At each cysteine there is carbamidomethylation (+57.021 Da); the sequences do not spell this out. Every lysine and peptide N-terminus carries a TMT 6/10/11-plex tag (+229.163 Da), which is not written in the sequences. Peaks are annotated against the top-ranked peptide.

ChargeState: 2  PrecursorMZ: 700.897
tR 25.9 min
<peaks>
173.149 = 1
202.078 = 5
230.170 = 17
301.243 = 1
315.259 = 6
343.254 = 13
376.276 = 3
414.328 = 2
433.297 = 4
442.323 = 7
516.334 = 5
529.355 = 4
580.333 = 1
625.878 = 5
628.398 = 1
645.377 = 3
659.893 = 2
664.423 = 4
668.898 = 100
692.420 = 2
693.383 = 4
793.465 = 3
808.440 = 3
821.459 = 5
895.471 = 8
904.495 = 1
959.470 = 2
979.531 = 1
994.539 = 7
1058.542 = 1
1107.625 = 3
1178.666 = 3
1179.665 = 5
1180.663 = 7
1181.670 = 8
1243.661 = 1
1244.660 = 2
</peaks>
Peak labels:
* 376.276 = y1 +K
* 433.297 = y2 +G
* 580.333 = y3 +M(+15.99)
* 959.470 = y6 +SYE
* 1058.542 = y7 +V
* 343.254 = b1 +L
* 442.323 = b2 +V
* 529.355 = b3 +S
* 692.420 = b4 +Y
* 821.459 = b5 +E
* 516.334 = y3-CH4SO
* 645.377 = y4-CH4SO
* 808.440 = y5-CH4SO
* 895.471 = y6-CH4SO
* 994.539 = y7-CH4SO
* 904.495 = b6-CH4SO
* 315.259 = a1
* 414.328 = a2
* 664.423 = a4
* 793.465 = a5
* 668.898 = parent-CH4SO(2+)
* 230.170 = whole tag
Best candidate: LVSYEM(+15.99)GK
Assignment confidence: confident, 99%
PTMs: oxidation on M6 | Theoretical neutral mass: 1399.7787 Da | Explained intensity: 80% | Bonds covered: 7 of 7 | Observed mass: 1399.779 Da | Order not shown by the fragments: none

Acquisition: Material from Chryseobacterium sp. P567 was analysed. The sample: strain: WX1; material: cells; time: 24 h; medium: doxycycline degradation medium. Digestion protease: trypsin. The peptide ions were fragmented by HCD; the mass spectrometer was Orbitrap Exploris 480.